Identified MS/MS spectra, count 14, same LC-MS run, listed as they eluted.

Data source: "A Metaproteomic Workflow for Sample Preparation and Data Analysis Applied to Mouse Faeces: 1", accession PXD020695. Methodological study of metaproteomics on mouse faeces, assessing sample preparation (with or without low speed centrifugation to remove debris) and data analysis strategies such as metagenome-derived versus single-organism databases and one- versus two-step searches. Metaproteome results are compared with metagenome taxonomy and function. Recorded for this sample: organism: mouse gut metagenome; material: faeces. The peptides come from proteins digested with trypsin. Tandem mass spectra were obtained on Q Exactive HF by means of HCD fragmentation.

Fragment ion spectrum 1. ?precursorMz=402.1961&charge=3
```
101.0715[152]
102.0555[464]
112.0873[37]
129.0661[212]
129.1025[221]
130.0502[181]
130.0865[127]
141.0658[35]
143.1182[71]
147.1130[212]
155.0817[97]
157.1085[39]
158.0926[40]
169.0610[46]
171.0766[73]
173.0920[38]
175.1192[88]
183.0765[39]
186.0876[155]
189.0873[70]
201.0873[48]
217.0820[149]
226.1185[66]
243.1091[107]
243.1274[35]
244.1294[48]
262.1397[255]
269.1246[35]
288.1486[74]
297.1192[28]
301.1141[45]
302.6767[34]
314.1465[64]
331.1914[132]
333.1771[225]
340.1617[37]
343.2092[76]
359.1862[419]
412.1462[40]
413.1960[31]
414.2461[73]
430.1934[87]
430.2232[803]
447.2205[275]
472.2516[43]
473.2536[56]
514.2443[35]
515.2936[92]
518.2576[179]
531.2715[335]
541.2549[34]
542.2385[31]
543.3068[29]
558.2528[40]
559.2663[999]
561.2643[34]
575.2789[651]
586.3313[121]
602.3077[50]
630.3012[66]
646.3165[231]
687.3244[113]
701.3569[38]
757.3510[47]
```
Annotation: internal-AG-CO 101.0715 | immonium E 102.0555 | immonium R-NH3 112.0873 | internal-AG 129.0661 | y1-H2O 129.1025 | y1-NH3 130.0865 | y1 147.1130 | internal-AN-CO 158.0926 | internal-AE-CO 173.0920 | internal-AE-H2O 183.0765 | internal-AN 186.0876 | internal-AE 201.0873 | internal-GAN 243.1091 | y2-H2O 244.1294 | y2 262.1397 | b2 288.1486 | internal-NAD 301.1141 | internal-AGAN 314.1465 | a3 331.1914 | y3 333.1771 | b3 359.1862 | b4-NH3 413.1960 | y4-NH3 430.1934 | b4 430.2232 | y4 447.2205 | y5 518.2576 | a5 531.2715 | b5-H2O 541.2549 | b5-NH3 542.2385 | y6-NH3 558.2528 | b5 559.2663 | y6 575.2789 | a6 602.3077 | b6 630.3012 | y7 646.3165 | b7 687.3244 | y8-H2O 757.3510
Possible identities:
  RMAAEAGANADK (confidence 99%)
Calculated monoisotopic mass: 1203.5666 Da
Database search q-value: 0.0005
Order taken from the database: R1-M2

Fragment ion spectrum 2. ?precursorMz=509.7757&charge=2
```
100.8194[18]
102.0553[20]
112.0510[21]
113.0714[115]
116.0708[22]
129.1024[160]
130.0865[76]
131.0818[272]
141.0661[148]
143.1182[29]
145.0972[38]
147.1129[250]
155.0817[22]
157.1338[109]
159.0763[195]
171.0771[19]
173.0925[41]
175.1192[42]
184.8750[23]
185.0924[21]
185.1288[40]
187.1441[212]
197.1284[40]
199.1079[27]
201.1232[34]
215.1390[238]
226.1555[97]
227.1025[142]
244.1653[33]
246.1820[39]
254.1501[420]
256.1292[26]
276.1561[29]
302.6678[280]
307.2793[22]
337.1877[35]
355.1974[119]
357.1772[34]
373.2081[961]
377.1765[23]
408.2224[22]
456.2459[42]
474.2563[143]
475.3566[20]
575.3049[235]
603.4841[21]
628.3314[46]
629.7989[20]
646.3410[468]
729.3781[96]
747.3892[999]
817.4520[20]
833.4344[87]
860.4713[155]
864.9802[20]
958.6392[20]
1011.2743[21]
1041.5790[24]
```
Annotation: immonium E 102.0553 | y1-H2O 129.1024 | y1-NH3 130.0865 | a2 131.0818 | b2-H2O 141.0661 | internal-TA-CO 145.0972 | y1 147.1129 | internal-TA-H2O 155.0817 | b2 159.0763 | internal-TA 173.0925 | internal-TI-CO 187.1441 | internal-TI-H2O 197.1284 | internal-TP 199.1079 | internal-TI 215.1390 | internal-PE 227.1025 | a3 244.1653 | b3-H2O 254.1501 | y2 276.1561 | b4-H2O 355.1974 | b4 373.2081 | y4-H2O 456.2459 | y4 474.2563 | y5 575.3049 | b7-H2O 628.3314 | b7 646.3410 | y7-H2O 729.3781 | y7 747.3892 | y8 860.4713
Possible identities:
  GTITATTPEK (confidence 99%)
Calculated monoisotopic mass: 1017.5342 Da
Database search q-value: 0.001
Order taken from the database: G1-T2

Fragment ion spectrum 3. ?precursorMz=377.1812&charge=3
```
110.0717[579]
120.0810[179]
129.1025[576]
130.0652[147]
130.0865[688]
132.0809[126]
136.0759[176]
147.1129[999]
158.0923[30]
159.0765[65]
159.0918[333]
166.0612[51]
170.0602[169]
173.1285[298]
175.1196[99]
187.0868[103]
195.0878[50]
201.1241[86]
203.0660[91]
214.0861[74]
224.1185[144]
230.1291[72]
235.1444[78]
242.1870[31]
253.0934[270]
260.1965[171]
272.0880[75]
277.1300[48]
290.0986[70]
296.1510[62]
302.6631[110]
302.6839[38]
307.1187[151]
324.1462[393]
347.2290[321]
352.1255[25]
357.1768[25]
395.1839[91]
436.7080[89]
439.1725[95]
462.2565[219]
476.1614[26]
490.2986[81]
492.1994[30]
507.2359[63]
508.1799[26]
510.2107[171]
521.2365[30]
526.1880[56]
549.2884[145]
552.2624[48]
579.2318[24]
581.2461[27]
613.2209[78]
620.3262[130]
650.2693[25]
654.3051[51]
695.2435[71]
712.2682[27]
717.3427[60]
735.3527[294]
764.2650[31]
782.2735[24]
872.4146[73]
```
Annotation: immonium H 110.0717 | y1-H2O 129.1025 | y1-NH3 130.0865 | y1 147.1129 | internal-AS 159.0765 | immonium W 159.0918 | internal-SI-CO 173.1285 | internal-SI 201.1241 | internal-SD 203.0660 | a2 230.1291 | y2-H2O 242.1870 | internal-HD 253.0934 | y2 260.1965 | internal-SDS-H2O 272.0880 | internal-SDS 290.0986 | internal-WH-CO 296.1510 | internal-WH 324.1462 | y3 347.2290 | b3 395.1839 | y8++ 436.7080 | internal-WHD 439.1725 | y4 462.2565 | b4-H2O 492.1994 | b4 510.2107 | y9-NH3++ 521.2365 | y5 549.2884 | b5 581.2461 | y6 620.3262 | b6-H2O 650.2693 | y7-H2O 717.3427 | y7 735.3527 | y8 872.4146
Possible identities:
  AWHDASDSIK (confidence 99%)
Calculated monoisotopic mass: 1128.5200 Da
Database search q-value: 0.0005
Order taken from the database: A1-W2

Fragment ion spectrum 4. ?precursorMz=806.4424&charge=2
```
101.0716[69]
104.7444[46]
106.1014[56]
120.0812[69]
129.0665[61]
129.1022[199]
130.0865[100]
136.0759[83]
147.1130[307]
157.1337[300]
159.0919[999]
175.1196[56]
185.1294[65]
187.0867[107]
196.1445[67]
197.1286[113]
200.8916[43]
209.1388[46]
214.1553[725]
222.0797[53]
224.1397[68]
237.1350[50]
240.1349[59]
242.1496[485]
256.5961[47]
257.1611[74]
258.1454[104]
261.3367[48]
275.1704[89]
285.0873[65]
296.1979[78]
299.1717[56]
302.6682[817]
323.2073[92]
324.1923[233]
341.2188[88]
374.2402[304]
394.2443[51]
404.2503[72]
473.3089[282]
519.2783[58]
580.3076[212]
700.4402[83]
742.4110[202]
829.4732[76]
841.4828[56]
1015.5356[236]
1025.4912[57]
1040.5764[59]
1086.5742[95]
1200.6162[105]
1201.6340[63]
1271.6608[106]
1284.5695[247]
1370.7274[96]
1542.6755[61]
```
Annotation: a1 101.0716 | internal-AG 129.0665 | y1-H2O 129.1022 | y1-NH3 130.0865 | y1 147.1130 | a2 214.1553 | b2-H2O 224.1397 | b2 242.1496 | y2-H2O 257.1611 | y2-NH3 258.1454 | y2 275.1704 | b3-H2O 323.2073 | b3-NH3 324.1923 | b3 341.2188 | y3 374.2402 | b4-H2O 394.2443 | y4 473.3089 | b6-NH3 580.3076 | y7 700.4402 | y15++ 742.4110 | y8 829.4732 | y10 1015.5356 | y11 1086.5742 | y12 1200.6162 | y13 1271.6608 | y14 1370.7274
Possible identities:
  QIVANAGEEGAVVVQK (confidence 99%)
Calculated monoisotopic mass: 1610.8628 Da
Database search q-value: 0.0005
Order taken from the database: G7-E8, G10-V12

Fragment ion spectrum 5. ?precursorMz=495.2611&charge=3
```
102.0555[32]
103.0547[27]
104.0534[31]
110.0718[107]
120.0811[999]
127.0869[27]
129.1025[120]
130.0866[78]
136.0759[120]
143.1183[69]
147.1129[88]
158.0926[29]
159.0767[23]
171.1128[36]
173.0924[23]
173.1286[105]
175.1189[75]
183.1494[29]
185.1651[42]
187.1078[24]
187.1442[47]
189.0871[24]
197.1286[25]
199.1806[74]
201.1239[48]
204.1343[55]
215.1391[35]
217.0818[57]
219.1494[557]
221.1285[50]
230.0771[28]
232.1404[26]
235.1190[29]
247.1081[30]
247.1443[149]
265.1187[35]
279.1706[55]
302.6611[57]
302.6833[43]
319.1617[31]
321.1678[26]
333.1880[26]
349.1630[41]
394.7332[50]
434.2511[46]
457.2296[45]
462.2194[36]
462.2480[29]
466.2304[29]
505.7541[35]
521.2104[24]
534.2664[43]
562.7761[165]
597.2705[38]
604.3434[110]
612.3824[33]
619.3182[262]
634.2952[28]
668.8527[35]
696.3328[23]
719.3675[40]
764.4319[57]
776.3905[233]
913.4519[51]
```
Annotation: immonium H 110.0718 | immonium F 120.0811 | internal-IG-CO 143.1183 | y1-NH3 158.0926 | internal-TG 159.0767 | internal-IG 171.1128 | y1 175.1189 | internal-LT-CO 187.1442 | internal-DT-CO 189.0871 | internal-LT-H2O 197.1286 | internal-LT 215.1391 | internal-DT 217.0818 | a2 219.1494 | y2 232.1404 | internal-PH 235.1190 | b2 247.1443 | y3 333.1880 | internal-GGPH 349.1630 | y9++ 457.2296 | y10++ 505.7541 | y11++ 534.2664 | y12++ 562.7761 | y6 604.3434 | y13++ 619.3182 | y14++ 668.8527 | y7 719.3675 | y8 776.3905 | y9 913.4519
Possible identities:
  FVIGGPHGDTGLTGR (confidence 99%)
Calculated monoisotopic mass: 1482.7579 Da
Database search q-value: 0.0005
Order taken from the database: T10-L12

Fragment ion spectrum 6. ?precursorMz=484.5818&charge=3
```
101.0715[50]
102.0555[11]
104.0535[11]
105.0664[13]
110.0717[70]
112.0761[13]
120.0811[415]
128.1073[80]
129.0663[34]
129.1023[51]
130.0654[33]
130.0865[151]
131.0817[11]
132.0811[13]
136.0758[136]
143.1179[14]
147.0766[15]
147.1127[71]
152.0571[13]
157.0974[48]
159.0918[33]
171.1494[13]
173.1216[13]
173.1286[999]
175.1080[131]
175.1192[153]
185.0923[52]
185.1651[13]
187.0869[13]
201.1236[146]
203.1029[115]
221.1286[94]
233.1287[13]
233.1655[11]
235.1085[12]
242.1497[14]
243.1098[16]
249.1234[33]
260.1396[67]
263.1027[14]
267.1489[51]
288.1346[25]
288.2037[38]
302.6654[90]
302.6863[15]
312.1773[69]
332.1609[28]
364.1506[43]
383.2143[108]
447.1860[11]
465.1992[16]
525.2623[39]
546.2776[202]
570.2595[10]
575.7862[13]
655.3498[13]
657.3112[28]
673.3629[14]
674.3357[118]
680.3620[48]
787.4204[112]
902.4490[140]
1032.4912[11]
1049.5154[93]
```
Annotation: immonium Q 101.0715 | immonium H 110.0717 | immonium F 120.0811 | immonium Y 136.0758 | a2 173.1286 | internal-TT-CO 175.1080 | y1 175.1192 | internal-TT-H2O 185.0923 | b2 201.1236 | internal-TT 203.1029 | internal-TF-CO 221.1286 | internal-YA 235.1085 | internal-LQ 242.1497 | internal-TF 249.1234 | internal-FD 263.1027 | y2 312.1773 | internal-TFD 364.1506 | y3 383.2143 | internal-TTFD 465.1992 | y8++ 525.2623 | y4 546.2776 | y9++ 575.7862 | y5-NH3 657.3112 | y5 674.3357 | y6 787.4204 | y7 902.4490 | y8-NH3 1032.4912 | y8 1049.5154
Possible identities:
  SITTFDLQYAHR (confidence 99%)
Calculated monoisotopic mass: 1450.7205 Da
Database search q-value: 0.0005
Order taken from the database: S1-I2

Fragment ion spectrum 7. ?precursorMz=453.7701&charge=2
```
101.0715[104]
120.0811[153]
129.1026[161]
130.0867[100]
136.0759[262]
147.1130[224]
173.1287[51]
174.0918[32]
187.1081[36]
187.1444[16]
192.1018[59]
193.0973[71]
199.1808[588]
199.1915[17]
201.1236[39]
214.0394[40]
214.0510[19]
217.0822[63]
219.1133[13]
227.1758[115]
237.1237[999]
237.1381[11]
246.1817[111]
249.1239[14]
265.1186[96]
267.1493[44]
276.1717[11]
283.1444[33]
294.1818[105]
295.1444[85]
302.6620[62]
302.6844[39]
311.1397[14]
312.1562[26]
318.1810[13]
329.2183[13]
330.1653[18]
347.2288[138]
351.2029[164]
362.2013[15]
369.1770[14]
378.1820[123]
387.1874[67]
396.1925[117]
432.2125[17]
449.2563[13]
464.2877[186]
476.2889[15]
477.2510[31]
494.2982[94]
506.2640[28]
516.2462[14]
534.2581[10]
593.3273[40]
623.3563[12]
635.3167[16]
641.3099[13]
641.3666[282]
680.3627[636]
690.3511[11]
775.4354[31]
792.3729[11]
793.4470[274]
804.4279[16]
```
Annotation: immonium F 120.0811 | y1-H2O 129.1026 | y1-NH3 130.0867 | y1 147.1130 | internal-LS-CO 173.1287 | a2 199.1808 | internal-LS 201.1236 | internal-SE 217.0822 | b2 227.1758 | y2-H2O 276.1717 | y2 294.1818 | internal-LSE-H2O 312.1562 | internal-LGF 318.1810 | internal-LSE 330.1653 | y3 351.2029 | internal-SELG 387.1874 | y4 464.2877 | y5 593.3273 | y6 680.3627 | y7-H2O 775.4354 | y7 793.4470
Possible identities:
  ILSELGFK (confidence 99%)
Calculated monoisotopic mass: 905.5222 Da
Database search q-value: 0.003
Order taken from the database: none

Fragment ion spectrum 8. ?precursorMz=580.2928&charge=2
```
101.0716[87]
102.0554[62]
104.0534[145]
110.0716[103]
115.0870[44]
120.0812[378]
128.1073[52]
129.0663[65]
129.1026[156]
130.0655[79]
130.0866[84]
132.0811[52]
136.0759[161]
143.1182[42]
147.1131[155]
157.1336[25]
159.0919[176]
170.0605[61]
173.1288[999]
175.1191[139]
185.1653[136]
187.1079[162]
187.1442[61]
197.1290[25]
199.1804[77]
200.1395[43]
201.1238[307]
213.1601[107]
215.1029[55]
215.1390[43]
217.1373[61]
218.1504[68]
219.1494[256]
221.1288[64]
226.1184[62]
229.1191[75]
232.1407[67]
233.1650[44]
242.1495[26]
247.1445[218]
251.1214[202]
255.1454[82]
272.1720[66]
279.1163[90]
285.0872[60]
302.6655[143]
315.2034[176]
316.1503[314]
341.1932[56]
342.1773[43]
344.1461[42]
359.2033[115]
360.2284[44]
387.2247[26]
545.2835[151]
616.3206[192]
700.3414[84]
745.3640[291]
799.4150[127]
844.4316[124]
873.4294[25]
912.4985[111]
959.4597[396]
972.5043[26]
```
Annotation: immonium E 102.0554 | immonium W 159.0919 | a2 173.1288 | y1 175.1191 | internal-DV-CO 187.1079 | b2 201.1238 | internal-DV 215.1029 | internal-ID 229.1191 | y2-NH3 255.1454 | y2 272.1720 | b3 316.1503 | y3-H2O 341.1932 | y3-NH3 342.1773 | internal-DVE 344.1461 | y3 359.2033 | y4 545.2835 | y5 616.3206 | y6 745.3640 | y7 844.4316 | y8 959.4597
Possible identities:
  SIDVEAWSPR (confidence 99%)
Calculated monoisotopic mass: 1158.5669 Da
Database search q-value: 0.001
Order taken from the database: S1-I2

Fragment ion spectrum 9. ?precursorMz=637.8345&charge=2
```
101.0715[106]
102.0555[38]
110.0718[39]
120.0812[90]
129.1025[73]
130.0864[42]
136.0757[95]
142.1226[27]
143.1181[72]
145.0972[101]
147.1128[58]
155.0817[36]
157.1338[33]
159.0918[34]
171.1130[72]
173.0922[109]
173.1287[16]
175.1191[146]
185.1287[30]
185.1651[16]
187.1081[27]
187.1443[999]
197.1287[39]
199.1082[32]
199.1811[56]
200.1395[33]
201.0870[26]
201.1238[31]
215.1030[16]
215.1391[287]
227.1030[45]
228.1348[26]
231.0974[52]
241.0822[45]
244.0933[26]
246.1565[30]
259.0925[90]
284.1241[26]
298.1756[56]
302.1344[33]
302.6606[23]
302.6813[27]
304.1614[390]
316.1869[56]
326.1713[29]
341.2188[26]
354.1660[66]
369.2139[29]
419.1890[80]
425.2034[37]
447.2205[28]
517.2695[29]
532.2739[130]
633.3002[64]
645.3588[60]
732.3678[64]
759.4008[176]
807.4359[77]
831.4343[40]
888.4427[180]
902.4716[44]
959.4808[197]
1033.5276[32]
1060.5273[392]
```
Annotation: immonium E 102.0555 | internal-TA-CO 145.0972 | internal-TA-H2O 155.0817 | internal-TA 173.0922 | y1 175.1191 | a2 187.1443 | b2-H2O 197.1287 | internal-NI-CO 200.1395 | internal-AE 201.0870 | b2 215.1391 | internal-NI 228.1348 | internal-EN 244.0933 | internal-TAE-H2O 284.1241 | b3-H2O 298.1756 | internal-TAE 302.1344 | y2 304.1614 | b3 316.1869 | internal-NIL 341.2188 | b4-H2O 369.2139 | y3 419.1890 | y4 532.2739 | y5 645.3588 | y6 759.4008 | y7 888.4427 | y8 959.4808 | y9 1060.5273
Possible identities:
  TLTAENILDER (confidence 99%)
Calculated monoisotopic mass: 1273.6514 Da
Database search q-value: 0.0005
Order taken from the database: T1-L2

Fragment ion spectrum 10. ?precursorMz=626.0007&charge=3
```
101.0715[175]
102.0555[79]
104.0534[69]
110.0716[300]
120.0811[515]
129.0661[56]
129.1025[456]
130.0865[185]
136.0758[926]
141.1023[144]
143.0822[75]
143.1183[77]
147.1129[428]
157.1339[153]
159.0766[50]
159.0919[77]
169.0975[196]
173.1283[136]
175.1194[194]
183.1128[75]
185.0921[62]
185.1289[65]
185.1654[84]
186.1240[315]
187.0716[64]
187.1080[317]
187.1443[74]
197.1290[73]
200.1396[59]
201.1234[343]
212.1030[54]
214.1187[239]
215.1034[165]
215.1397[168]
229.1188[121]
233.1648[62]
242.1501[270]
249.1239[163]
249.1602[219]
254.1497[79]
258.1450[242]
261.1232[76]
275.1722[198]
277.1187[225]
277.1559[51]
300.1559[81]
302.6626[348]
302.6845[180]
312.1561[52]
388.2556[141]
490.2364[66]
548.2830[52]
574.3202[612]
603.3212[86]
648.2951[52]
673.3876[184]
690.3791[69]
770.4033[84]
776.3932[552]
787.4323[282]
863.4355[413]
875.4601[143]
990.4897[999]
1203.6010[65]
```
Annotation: immonium Q 101.0715 | immonium E 102.0555 | y1-H2O 129.1025 | y1-NH3 130.0865 | immonium Y 136.0758 | y1 147.1129 | internal-GE-CO 159.0766 | internal-VN-CO 186.1240 | internal-GE 187.0716 | internal-DV-CO 187.1080 | internal-DI-CO 201.1234 | internal-VN 214.1187 | internal-DV 215.1034 | internal-DI 229.1188 | internal-IQ 242.1501 | a2 249.1602 | y2-NH3 258.1450 | y2 275.1722 | b2 277.1559 | internal-GEI 300.1559 | y3 388.2556 | b4 548.2830 | y5 574.3202 | y6 673.3876 | y7-NH3 770.4033 | b6 776.3932 | y7 787.4323 | b7 875.4601 | b8 990.4897 | b10 1203.6010
Possible identities:
  YIRDIDVDVNVGEIQK (confidence 99%)
Calculated monoisotopic mass: 1874.9738 Da
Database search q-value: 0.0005
Order taken from the database: Y1-I2, R3-D4, I5-D6, G12-E13

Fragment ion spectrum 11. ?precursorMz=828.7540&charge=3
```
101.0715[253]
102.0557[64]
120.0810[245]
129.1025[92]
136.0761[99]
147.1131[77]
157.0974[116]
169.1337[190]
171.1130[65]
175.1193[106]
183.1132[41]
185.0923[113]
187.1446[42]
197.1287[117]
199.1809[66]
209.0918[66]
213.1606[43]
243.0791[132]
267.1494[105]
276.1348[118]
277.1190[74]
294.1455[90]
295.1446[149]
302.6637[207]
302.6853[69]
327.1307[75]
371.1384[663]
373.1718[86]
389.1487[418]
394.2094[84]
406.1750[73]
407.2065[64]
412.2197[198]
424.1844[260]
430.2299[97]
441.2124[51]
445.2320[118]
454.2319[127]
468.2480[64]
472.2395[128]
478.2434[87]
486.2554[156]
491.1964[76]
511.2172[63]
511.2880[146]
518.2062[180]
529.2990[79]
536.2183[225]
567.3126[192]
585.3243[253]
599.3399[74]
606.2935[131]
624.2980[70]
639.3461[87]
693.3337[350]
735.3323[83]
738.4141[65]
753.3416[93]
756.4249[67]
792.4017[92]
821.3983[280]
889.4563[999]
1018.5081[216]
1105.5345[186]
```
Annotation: immonium Q 101.0715 | immonium E 102.0557 | y1 175.1193 | y5-NH3++ 295.1446 | internal-PGGD 327.1307 | internal-GDLS 373.1718 | y3 407.2065 | b5-H2O 412.2197 | internal-PPGGD 424.1844 | b5 430.2299 | y8++ 445.2320 | y4 478.2434 | b6-H2O 511.2880 | b6 529.2990 | b8-H2O 639.3461 | y6 693.3337 | b9-H2O 738.4141 | b9 756.4249 | y7 792.4017 | y16++ 821.3983 | y8 889.4563 | y9 1018.5081 | y10 1105.5345
Possible identities:
  GSLTAVGAVSPPGGDLSEPVSQATMR (confidence 99%)
Calculated monoisotopic mass: 2483.2326 Da
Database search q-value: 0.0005
Order taken from the database: G1-A5, G7-V9, P11-L16, S21-Q22, T24-M25

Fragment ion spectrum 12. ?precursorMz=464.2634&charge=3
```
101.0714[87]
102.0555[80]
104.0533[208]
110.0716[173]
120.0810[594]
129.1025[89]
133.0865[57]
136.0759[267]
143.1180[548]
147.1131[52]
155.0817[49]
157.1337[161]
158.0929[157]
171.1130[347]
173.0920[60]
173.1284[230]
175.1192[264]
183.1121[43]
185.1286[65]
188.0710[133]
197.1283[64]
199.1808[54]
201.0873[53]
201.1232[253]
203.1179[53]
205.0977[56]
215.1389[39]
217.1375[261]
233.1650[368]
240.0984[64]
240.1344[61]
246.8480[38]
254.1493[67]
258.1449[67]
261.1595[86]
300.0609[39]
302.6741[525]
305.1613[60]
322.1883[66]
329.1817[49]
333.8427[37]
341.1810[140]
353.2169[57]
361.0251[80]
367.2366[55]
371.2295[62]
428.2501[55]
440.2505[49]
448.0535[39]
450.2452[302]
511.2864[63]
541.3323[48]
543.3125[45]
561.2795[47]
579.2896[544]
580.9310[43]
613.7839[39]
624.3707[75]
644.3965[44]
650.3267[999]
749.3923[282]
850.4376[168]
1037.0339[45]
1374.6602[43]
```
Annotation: immonium Q 101.0714 | immonium E 102.0555 | immonium F 120.0810 | a2 143.1180 | internal-AL-CO 157.1337 | y1-NH3 158.0929 | b2 171.1130 | internal-AE-CO 173.0920 | internal-LS-CO 173.1284 | y1 175.1192 | internal-LS-H2O 183.1121 | internal-AL 185.1286 | internal-LT-H2O 197.1283 | internal-AE 201.0873 | internal-LS 201.1232 | internal-LT 215.1389 | internal-LSG-H2O 240.1344 | internal-LSG 258.1449 | y2-NH3 305.1613 | y2 322.1883 | internal-ALSG 329.1817 | b4-H2O 353.2169 | b4 371.2295 | b5 428.2501 | y3 450.2452 | b6 541.3323 | y4-H2O 561.2795 | y4 579.2896 | b7-H2O 624.3707 | y5 650.3267 | y6 749.3923 | y7 850.4376
Possible identities:
  VALSGLTVAEQFR (confidence 95%)
Calculated monoisotopic mass: 1389.7616 Da
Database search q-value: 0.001
Order taken from the database: V1-A2, L3-S4

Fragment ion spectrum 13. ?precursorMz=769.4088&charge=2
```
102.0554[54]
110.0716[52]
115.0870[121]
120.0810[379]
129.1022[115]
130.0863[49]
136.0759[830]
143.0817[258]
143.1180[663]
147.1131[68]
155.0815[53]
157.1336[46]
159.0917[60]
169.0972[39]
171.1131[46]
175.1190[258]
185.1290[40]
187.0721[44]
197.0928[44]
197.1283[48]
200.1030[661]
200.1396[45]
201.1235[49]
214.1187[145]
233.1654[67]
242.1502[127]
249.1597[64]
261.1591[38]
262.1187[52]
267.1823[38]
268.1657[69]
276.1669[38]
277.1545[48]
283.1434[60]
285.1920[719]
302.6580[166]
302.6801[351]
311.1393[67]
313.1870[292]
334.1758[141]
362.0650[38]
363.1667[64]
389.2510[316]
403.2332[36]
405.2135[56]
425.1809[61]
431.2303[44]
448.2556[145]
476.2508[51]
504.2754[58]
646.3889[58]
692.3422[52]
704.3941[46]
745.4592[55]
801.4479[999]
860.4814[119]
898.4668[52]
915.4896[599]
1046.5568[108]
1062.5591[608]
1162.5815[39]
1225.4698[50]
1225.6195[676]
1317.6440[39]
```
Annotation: a2 115.0870 | immonium F 120.0810 | immonium Y 136.0759 | b2 143.0817 | internal-GI-CO 143.1180 | internal-GI 171.1131 | y1 175.1190 | b3 200.1030 | internal-SL 201.1235 | internal-AGI 242.1502 | internal-IY-CO 249.1597 | internal-FN 262.1187 | y2 276.1669 | internal-IY 277.1545 | internal-YF-CO 283.1434 | a4 285.1920 | internal-YF 311.1393 | b4 313.1870 | internal-GIY 334.1758 | y3 389.2510 | internal-AGIY 405.2135 | internal-YFN 425.1809 | a5 448.2556 | b5 476.2508 | y4 504.2754 | y6 704.3941 | y7 801.4479 | y8-NH3 898.4668 | y8 915.4896 | y9 1062.5591 | y10 1225.6195
Possible identities:
  AAGIYFNPSLDITR (confidence 99%)
Calculated monoisotopic mass: 1536.7936 Da
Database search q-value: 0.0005
Order taken from the database: S9-L10

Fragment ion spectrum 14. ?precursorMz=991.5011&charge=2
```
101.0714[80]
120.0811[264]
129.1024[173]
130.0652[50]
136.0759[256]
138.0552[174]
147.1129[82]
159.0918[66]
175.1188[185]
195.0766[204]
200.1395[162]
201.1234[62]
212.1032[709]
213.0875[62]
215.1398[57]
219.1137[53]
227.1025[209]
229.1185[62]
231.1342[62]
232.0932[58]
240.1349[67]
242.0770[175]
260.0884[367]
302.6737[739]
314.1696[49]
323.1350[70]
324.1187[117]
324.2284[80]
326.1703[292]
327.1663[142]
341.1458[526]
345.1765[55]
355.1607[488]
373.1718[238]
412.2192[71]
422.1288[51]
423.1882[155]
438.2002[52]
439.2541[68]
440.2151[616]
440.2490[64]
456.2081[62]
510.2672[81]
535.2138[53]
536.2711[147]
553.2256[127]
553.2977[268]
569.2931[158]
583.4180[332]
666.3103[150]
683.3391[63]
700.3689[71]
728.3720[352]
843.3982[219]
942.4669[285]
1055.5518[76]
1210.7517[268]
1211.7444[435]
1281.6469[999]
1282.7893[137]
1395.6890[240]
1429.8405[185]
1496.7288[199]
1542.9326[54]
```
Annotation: immonium F 120.0811 | immonium Y 136.0759 | y1 175.1188 | a3 232.0932 | b3-H2O 242.0770 | b3 260.0884 | internal-NPE-H2O 323.1350 | internal-NPE 341.1458 | a4 345.1765 | b4-H2O 355.1607 | b4 373.1718 | internal-PEIV 439.2541 | y4 510.2672 | b6-H2O 569.2931 | b7-H2O 683.3391 | y6 728.3720 | y7 843.3982 | y8 942.4669 | y9 1055.5518 | y11 1281.6469 | y12 1395.6890 | y13 1496.7288
Possible identities:
  DGSILTNPEIVDAFTYAR (confidence 99%)
Calculated monoisotopic mass: 1980.9793 Da
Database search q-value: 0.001
Order taken from the database: D1-S3, P8-E9, A13-F14, T15-A17